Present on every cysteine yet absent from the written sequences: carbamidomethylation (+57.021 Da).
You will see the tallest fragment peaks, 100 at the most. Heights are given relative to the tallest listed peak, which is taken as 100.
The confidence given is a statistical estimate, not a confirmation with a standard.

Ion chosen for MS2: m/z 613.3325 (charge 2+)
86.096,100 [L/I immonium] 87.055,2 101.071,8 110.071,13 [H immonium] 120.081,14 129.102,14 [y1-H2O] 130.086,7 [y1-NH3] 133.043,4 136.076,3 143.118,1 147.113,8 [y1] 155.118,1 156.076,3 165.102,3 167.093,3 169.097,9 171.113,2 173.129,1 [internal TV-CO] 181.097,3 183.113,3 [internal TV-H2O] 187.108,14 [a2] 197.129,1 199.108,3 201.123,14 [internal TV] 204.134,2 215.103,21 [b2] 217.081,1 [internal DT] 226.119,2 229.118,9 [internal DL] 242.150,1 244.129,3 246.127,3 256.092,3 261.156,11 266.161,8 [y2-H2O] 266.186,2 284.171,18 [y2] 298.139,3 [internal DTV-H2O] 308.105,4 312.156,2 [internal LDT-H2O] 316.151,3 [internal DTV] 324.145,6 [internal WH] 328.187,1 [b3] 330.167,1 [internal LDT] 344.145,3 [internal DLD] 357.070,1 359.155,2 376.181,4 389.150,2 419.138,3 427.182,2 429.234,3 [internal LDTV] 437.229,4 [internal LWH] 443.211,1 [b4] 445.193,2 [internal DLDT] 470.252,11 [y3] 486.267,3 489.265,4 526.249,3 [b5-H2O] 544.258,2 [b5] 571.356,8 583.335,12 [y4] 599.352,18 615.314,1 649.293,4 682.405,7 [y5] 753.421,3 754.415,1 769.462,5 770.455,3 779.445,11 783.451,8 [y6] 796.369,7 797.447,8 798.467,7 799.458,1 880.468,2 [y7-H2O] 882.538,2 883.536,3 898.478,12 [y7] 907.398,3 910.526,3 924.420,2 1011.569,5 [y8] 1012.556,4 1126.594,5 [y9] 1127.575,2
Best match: VDLDTVLWHK (confidence 99%)
PTMs: none; Formula: C57H88N14O16; Theoretical neutral mass: 1224.6503 Da; Intensity explained: 61%; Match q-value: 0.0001; Order taken from the database: none
Looks chimeric with: IRESLPTIQFCIDNK (3+), giving 261.156 y2, 376.181 y3, 486.267 b4, 489.265 y4, 599.352 b5, 649.293 y5, 796.369 y6, 797.447 b7, 924.420 y7

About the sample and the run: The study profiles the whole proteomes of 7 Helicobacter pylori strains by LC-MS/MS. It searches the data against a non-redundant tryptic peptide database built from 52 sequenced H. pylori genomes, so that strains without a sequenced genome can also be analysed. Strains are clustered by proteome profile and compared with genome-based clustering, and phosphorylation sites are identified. Experimental condition: organism: Helicobacter pylori. The peptides come from proteins digested with trypsin.